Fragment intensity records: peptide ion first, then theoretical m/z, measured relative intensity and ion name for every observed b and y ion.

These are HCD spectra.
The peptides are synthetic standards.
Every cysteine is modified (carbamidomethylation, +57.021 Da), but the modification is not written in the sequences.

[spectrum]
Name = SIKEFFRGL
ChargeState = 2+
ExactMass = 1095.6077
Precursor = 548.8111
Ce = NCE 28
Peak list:
132.10	1 y1
189.12	1 y2
201.12	9 b2
329.22	3 b3
345.22	3 y3
448.75	100 y7²⁺
454.75	5 b7²⁺
458.26	11 b4
483.26	1 b8²⁺
492.29	14 y4
505.30	6 y8²⁺
605.33	3 b5
639.36	39 y5
768.40	79 y6
896.50	60 y7

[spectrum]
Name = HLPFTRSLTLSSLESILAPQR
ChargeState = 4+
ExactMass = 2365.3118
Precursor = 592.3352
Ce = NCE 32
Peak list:
175.12	13 y1
200.62	12 y3²⁺
236.14	2 y4²⁺
251.15	72 b2
400.23	62 y3
471.27	75 y4
485.28	5 b13³⁺
527.30	8 b9²⁺
528.29	5 b14³⁺
583.84	12 b10²⁺
584.35	100 y5
627.35	8 b11²⁺
670.87	26 b12²⁺
697.44	11 y6
727.41	14 b13²⁺
784.47	18 y7
791.93	21 b14²⁺
835.45	23 b15²⁺
891.99	4 b16²⁺
913.51	6 y8

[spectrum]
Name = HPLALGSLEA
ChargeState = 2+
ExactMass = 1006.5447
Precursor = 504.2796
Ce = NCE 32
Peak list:
219.10	13 y2
235.12	41 b2
338.69	6 b7²⁺
348.20	7 b3
419.24	20 b4
532.32	20 b5
589.35	32 b6
676.38	100 b7
789.46	49 b8
918.50	8 b9

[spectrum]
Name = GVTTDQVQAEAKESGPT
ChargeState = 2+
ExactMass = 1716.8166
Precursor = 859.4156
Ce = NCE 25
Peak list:
157.10	11 b2
217.12	94 y2
258.14	19 b3
274.14	44 y3
359.19	7 b4
361.17	20 y4
474.22	17 b5
490.21	11 y5
509.25	2 y10²⁺
558.78	1 y11²⁺
602.28	32 b6
618.31	50 y6
622.81	4 y12²⁺
679.33	1 b13²⁺
680.32	2 y13²⁺
689.35	66 y7
701.35	50 b7
722.85	4 b14²⁺
730.85	12 y14²⁺
751.36	3 b15²⁺
781.37	31 y15²⁺
799.89	6 b16²⁺
818.39	58 y8
829.41	21 b8
830.90	1 y16²⁺
889.43	86 y9
900.44	21 b9
1017.48	100 y10
1029.48	16 b10
1100.52	14 b11
1116.55	50 y11
1228.62	7 b12
1244.61	20 y12
1357.66	17 b13
1359.64	20 y13
1444.69	22 b14
1460.69	8 y14
1501.71	23 b15
1561.73	4 y15

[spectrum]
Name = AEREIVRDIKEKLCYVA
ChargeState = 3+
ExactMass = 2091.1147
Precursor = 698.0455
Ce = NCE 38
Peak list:
189.12	27 y2
201.09	26 b2
357.19	9 b3
427.75	16 b7²⁺
485.26	79 b8²⁺
541.80	10 b9²⁺
605.85	42 b10²⁺
670.37	53 b11²⁺
698.38	82 b6
734.42	100 b12²⁺
790.96	54 b13²⁺
870.97	27 b14²⁺
952.51	41 b15²⁺
969.51	10 b8

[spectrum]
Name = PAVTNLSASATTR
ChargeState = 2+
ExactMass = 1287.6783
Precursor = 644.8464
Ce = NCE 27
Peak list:
169.10	65 b2
175.12	3 y1
268.17	40 b3
276.17	2 y2
369.21	16 b4
377.21	4 y3
460.74	1 y9²⁺
483.26	10 b5
511.27	2 y10²⁺
535.28	16 y5
560.80	5 y11²⁺
596.34	19 b6
606.32	26 y6
683.37	4 b7
693.35	100 y7
754.41	2 b8
806.44	32 y8
841.44	1 b9
912.48	1 b10
920.48	45 y9
1021.53	84 y10
1120.60	42 y11
1191.63	13 y12

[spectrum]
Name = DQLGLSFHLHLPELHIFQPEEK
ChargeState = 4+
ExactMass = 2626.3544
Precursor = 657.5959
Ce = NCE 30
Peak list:
147.11	10 y1
244.09	100 b2
276.16	13 y2
357.18	6 b3
414.20	2 b4
502.25	31 y4
514.26	22 y8²⁺
570.81	15 y9²⁺
623.00	5 y15³⁺
630.31	4 y5
672.02	6 y16³⁺
683.85	28 y11²⁺
701.03	23 y17³⁺
738.73	13 y18³⁺
740.40	9 y12²⁺
757.74	87 y19³⁺
777.38	35 y6
795.43	62 y20³⁺
800.93	1 b14²⁺
808.93	16 y13²⁺
865.47	15 y14²⁺
890.46	26 y7
934.00	8 y15²⁺
999.53	3 b17²⁺
1007.53	4 y16²⁺
1027.52	10 y8
1051.05	5 y17²⁺
1358.72	1 b12
1366.70	9 y11

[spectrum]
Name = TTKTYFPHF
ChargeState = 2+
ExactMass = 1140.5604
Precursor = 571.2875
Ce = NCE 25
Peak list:
166.09	20 y1
203.10	23 b2
303.15	25 y2
331.20	11 b3
400.20	67 y3
420.22	3 b7²⁺
432.25	18 b4
470.24	96 y7²⁺
488.75	67 b8²⁺
520.76	19 y8²⁺
547.27	19 y4
595.31	8 b5
710.33	37 y5
742.38	29 b6
811.38	100 y6
839.43	16 b7
939.47	48 y7
976.49	6 b8

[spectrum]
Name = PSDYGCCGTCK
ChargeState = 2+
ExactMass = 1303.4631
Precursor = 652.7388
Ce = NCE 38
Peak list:
147.11	37 y1
185.09	47 b2
300.12	100 b3
307.14	69 y2
408.19	20 y3
465.21	43 y4
625.24	47 y5
785.27	15 y6
842.30	98 y7
1005.36	58 y8
1120.39	31 y9
1207.42	84 y10

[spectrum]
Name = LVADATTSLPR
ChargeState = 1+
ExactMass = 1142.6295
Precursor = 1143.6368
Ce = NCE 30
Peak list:
175.12	3 y1
213.16	2 b2
272.17	15 y2
385.26	5 y3
399.22	2 b4
470.26	4 b5
472.29	4 y4
571.31	3 b6
573.34	3 y5
672.36	2 b7
674.38	2 y6
745.42	100 y7
759.39	3 b8
860.45	3 y8
872.47	2 b9

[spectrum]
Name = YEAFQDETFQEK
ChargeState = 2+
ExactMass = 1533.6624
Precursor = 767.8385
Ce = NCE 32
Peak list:
147.11	7 y1
276.16	6 y2
293.11	100 b2
364.15	44 b3
404.21	12 y3
512.73	3 y8²⁺
551.28	24 y4
652.33	21 y5
754.30	2 b6
781.37	18 y6
896.40	44 y7
1024.46	29 y8
1171.53	32 y9
1242.56	45 y10
1371.61	6 y11

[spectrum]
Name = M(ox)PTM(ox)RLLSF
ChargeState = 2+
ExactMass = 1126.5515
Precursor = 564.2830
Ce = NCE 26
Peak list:
166.09	100 y1
245.10	19 b2
253.12	42 y2
346.14	6 b3
381.69	5 b6²⁺
438.23	28 b7²⁺
481.74	28 b8²⁺
490.77	15 y8²⁺
762.36	7 b6
782.42	6 y6
875.45	23 b7
883.47	13 y7
962.48	13 b8
980.52	12 y8

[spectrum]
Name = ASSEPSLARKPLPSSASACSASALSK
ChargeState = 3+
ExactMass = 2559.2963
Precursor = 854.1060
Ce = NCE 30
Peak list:
147.11	47 y1
159.08	26 b2
234.14	88 y2
246.11	14 b3
347.23	20 y3
375.15	41 b4
418.27	12 y4
505.30	15 y5
662.31	55 y14²⁺
790.43	14 b16²⁺
823.40	86 y8
833.94	18 b17²⁺
894.43	23 y9
981.47	38 y10
1052.50	25 y11
1093.58	100 y22²⁺
1323.62	55 y14